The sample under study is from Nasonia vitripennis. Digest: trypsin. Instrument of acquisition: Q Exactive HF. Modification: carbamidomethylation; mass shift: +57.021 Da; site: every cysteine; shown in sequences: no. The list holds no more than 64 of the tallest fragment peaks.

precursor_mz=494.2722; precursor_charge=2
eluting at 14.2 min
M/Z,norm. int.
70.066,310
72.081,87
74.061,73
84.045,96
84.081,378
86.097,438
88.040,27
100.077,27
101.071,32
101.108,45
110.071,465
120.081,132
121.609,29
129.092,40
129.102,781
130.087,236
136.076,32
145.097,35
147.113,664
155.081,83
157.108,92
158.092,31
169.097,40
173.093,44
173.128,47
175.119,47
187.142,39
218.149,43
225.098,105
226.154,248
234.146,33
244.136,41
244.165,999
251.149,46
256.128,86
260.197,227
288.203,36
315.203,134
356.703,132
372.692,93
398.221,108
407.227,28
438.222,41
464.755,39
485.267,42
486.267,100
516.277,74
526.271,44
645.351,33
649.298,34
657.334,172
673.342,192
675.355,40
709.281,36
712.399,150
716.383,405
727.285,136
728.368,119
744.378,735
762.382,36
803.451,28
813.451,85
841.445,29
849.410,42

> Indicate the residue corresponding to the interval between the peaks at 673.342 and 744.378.
Delta = 71.036; match: alanine (A) (residue mass 71.037).

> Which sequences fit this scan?
RPGQSFAPK, 99%

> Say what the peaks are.
70.066 [P immonium], 84.045 [Q-NH3 immonium], 84.081 [K-NH3 immonium], 101.071 [Q immonium], 101.108 [K immonium], 120.081 [F immonium], 129.102 [y1-H2O], 130.087 [y1-NH3], 147.113 [y1], 155.081 [int. PG], 169.097 [int. AP], 226.154 [y2-H2O], 244.165 [y2], 315.203 [y3], 372.692 [b7^2], 485.267 [prec-H2O^2], 526.271 [b5], 645.351 [a6], 673.342 [b6], 716.383 [a7], 744.378 [b7]
Looks chimeric with: HSLNCDIK, charge 2, m/z 493.74; its peaks: 225.098 [b2], 260.197 [y2], 649.298 [y5], 727.285 [b6], 762.382 [y6], 849.410 [y7]